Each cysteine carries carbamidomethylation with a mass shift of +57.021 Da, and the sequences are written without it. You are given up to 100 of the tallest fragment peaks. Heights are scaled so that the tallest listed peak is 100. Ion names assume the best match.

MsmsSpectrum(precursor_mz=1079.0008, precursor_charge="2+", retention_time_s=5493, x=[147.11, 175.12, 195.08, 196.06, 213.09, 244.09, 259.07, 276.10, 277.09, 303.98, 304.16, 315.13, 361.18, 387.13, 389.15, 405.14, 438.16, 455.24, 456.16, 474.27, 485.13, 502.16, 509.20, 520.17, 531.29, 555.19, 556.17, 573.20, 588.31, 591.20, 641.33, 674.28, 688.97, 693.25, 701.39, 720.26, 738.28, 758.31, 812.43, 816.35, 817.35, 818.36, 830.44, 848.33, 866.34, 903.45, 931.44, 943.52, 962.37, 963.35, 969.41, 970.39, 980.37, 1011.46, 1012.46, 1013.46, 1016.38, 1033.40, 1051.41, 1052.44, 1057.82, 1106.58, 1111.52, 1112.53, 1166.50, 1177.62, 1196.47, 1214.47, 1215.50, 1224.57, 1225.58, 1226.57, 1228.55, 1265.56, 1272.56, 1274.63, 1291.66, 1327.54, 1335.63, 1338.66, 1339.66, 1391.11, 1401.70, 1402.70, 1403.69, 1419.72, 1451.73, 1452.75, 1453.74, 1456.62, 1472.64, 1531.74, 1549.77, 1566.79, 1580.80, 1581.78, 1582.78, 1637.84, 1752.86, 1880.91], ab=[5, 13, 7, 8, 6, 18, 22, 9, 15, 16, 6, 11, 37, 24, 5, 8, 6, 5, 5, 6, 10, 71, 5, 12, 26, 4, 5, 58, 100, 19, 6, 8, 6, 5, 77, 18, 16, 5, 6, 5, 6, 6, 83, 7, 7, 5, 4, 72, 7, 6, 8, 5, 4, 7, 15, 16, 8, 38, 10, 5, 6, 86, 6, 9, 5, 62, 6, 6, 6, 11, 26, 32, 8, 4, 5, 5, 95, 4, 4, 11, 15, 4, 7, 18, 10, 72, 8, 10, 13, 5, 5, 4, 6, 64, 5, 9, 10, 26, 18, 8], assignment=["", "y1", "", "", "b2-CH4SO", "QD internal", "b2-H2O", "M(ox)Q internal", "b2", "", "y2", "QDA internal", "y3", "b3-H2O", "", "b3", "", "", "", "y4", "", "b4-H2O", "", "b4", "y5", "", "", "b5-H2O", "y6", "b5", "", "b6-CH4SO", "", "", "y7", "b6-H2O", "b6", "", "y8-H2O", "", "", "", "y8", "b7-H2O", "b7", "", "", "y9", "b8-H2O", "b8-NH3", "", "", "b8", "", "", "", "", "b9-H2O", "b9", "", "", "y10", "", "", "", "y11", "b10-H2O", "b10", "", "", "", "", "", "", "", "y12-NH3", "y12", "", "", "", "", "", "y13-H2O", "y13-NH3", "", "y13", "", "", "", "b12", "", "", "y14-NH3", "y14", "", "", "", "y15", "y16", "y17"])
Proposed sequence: EM(ox)QDAFQNAYLELGGLGER
P(correct): 0.99
Calculated mass: 2155.9844 Da
Mass error: +1.2 ppm
Intensity explained: 75%
Cleavages seen: 17 of 18
From protein: Sodium/potassium-transporting ATPase subunit alpha-2 (ATP1A2, A2VDL6)
Residues: 530-548
Organism: Bos taurus

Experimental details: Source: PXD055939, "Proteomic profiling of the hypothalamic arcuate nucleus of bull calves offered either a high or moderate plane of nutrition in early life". Derived from Bos taurus. Sample conditions: material: hypothalamic arcuate nucleus. Protein digestion was performed with trypsin. MS instrument: Q Exactive HF | fragmentation: HCD.